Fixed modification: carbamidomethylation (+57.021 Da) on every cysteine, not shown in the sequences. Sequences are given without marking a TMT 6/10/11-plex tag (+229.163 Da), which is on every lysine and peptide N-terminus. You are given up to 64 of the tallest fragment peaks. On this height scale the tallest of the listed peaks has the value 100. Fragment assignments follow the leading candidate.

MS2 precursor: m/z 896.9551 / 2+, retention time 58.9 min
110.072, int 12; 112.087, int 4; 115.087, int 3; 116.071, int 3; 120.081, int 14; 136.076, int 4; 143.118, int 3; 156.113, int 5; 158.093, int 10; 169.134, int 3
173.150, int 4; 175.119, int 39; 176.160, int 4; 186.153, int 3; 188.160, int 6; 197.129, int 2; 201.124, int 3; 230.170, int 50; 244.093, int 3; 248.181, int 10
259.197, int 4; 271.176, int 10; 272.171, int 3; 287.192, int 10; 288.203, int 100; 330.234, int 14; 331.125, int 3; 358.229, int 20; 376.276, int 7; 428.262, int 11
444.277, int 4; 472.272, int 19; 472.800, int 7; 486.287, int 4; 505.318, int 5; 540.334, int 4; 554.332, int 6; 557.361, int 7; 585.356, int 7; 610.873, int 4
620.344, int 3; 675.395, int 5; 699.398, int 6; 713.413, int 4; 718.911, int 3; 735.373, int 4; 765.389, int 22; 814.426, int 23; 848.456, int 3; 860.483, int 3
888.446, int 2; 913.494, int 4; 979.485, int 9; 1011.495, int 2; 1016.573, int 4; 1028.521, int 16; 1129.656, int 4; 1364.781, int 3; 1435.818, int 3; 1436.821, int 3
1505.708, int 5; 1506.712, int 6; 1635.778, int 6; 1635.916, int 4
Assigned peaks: 175.119 [y1 +R]; 288.203 [y2 +L]; 765.389 [y7]; 979.485 [y9 +VD]; 1506.712 [y14]; 287.192 [b1 +G]; 358.229 [b2 +A]; 472.272 [b3 +N]; 585.356 [b4 +L]; 699.398 [b5 +N]; 814.426 [b6 +D]; 913.494 [b7 +V]; 1028.521 [b8 +D]; 1505.708 [b13]; 158.093 [y1-NH3]; 271.176 [y2-NH3]; 1011.495 [b8-NH3]; 259.197 [a1]; 330.234 [a2]; 444.277 [a3]; 557.361 [a4]; 888.446 [p-NH3++]; 244.093 [internal GAD]; 331.125 [internal SGAD]; 112.087 [immonium R-NH3]; 120.081 [immonium F]; 230.170 [tag ion]
Sequence: GANLNDVDFSGADLR
Probability: 0.99
Not ruled out: none in contention
Modified residues: only the fixed ones
Error: +0.1 ppm
Backbone bonds with an ion: 10 of 14
Source protein: Pentapeptide repeat (Synpcc7942_0415, Q31R72)
Order not fixed by the main ion series: F9-D13

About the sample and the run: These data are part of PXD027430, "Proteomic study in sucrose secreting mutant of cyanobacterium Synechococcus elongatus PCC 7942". The sample is from Synechococcus elongatus PCC 7942 = FACHB-805. Recorded for this sample: strain: PCC 7942. Digestion was done with trypsin. The spectra were recorded on Q Exactive HF.